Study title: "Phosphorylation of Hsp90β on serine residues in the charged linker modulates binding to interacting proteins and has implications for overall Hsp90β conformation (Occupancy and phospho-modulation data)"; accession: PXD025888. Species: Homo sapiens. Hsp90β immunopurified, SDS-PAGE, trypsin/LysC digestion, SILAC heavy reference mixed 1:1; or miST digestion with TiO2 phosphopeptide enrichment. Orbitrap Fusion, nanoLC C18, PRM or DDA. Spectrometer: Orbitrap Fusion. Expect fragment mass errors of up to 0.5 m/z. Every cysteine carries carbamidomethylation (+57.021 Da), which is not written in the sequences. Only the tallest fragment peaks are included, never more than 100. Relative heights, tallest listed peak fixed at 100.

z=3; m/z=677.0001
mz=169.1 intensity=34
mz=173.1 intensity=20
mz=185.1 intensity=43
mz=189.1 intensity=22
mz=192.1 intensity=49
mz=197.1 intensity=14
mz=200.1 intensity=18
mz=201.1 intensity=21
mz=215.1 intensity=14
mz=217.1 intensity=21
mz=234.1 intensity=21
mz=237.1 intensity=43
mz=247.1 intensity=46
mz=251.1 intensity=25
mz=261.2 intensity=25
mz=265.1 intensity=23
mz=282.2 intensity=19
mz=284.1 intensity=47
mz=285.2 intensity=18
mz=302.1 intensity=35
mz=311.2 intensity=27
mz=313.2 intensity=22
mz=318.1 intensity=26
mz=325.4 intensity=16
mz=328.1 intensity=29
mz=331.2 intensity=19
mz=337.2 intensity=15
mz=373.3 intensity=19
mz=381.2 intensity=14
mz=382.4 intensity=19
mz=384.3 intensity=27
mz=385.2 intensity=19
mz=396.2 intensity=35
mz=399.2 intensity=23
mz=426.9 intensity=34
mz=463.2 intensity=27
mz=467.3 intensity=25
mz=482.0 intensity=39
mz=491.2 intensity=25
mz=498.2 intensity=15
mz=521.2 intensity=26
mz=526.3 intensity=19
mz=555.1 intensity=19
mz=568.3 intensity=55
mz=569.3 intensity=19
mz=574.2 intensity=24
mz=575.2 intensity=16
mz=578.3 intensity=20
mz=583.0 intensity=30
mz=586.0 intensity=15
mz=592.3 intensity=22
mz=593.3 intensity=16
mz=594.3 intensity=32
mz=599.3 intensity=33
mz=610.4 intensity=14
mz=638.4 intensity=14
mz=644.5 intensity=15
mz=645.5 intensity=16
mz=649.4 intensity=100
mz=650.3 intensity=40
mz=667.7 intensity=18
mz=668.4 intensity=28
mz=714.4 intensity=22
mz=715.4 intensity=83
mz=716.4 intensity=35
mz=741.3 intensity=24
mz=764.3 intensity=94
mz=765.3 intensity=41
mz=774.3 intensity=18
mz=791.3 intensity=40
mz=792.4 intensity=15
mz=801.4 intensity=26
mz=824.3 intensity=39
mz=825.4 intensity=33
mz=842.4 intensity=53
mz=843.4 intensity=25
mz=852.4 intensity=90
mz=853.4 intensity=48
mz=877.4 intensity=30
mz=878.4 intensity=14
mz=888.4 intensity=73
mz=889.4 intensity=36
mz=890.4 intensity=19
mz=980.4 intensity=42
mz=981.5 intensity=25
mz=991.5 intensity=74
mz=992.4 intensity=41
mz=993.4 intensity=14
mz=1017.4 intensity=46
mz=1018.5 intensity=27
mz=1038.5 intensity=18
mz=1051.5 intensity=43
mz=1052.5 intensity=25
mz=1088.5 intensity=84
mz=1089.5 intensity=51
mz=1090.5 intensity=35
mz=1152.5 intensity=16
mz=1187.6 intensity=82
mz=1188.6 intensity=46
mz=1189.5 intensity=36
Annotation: y(6)+ at 649.4; y(7)+ at 764.3; y(11)+ at 1187.6; y(9)+ at 991.5; b(7)+ at 842.4; y(11)+ 13C at 1188.6; y(1)+ at 185.1; y(9)+ 13C at 992.4; y(7)+ 13C at 765.3; y(6)+ 13C at 650.3; b(7)-H2O+ at 824.3; y(11)++ at 594.3; y(8)+ at 877.4; y(3)+ at 384.3; b(4)+ at 463.2; y(4)+ at 521.2; b(2)+ at 251.1; y(4)++ at 261.2; b(7)+ 13C at 843.4; b(6)+ at 741.3; y(2)+ at 313.2; y(5)+ at 592.3; b(2)-NH3+ at 234.1; b(5)+ at 578.3; b(3)-NH3+ or y(9)+++ at 331.2; b(9)+ at 1038.5; b(10)+ at 1152.5; y(8)+ 13C at 878.4
Peptide call: K(+8.01)NPDDYTPVNIDGAHAQR(+10.01) (confidence 99%)
Modified residues: a heavy SILAC label on K1 and a heavy SILAC label on R18
Precursor mass error: +0.2 ppm
Cleavages seen: 14 of 17
Observed mass: 2027.978 Da
Residues whose order the peaks leave open: K1-N2, P3-D4, P8-V9